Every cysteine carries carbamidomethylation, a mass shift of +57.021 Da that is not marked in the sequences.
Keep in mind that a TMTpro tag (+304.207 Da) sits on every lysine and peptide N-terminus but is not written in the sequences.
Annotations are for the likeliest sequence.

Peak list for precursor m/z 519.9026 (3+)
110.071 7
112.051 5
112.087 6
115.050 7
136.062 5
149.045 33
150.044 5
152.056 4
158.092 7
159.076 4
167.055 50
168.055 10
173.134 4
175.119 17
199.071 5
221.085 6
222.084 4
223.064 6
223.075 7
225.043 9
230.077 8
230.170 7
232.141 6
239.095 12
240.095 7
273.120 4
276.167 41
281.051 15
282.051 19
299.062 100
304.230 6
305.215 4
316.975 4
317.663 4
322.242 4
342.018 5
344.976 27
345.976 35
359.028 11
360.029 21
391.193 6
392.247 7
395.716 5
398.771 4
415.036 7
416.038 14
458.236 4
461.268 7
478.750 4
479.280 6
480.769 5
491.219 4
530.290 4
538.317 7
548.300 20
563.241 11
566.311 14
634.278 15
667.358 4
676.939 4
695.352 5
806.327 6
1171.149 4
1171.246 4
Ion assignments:
175.119 → y_1 +R
276.167 → y_2 +T
391.193 → y_3 +D
563.241 → y_5 +GN[Deamidated]
634.278 → y_6 +A
806.327 → y_8 +GD
392.247 → b_1 +S
479.280 → b_2 +S
566.311 → b_3 +S
695.352 → b_4 +E
158.092 → y_1-NH3
273.120 → y_5-H2O++
461.268 → b_2-H2O
548.300 → b_3-H2O
538.317 → a_3
667.358 → a_4
230.077 → internal GGD
112.087 → Imm-R-NH3
305.215 → intact tag
Best hit: SSSEGGDAGN[Deamidated]DTR
Confidence: 0.98
PTMs: deamidation on N10
Elemental formula: C53[13C]7H97N17[15N]2O29
Monoisotopic mass: 1556.6875 Da
Precursor mass error: -1.0 ppm
Explained intensity: 27%
Bonds covered: 10 of 12
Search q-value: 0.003
Species: Homo sapiens
Neutral mass: 1556.686 Da
Order taken from the database: G6-D7, G9-N10

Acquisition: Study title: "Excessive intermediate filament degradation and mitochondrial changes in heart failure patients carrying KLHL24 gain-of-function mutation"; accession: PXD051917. Organism(s): Homo sapiens. Digestion enzyme: trypsin. The instrument in this experiment was Orbitrap Exploris 480; ions were fragmented by HCD.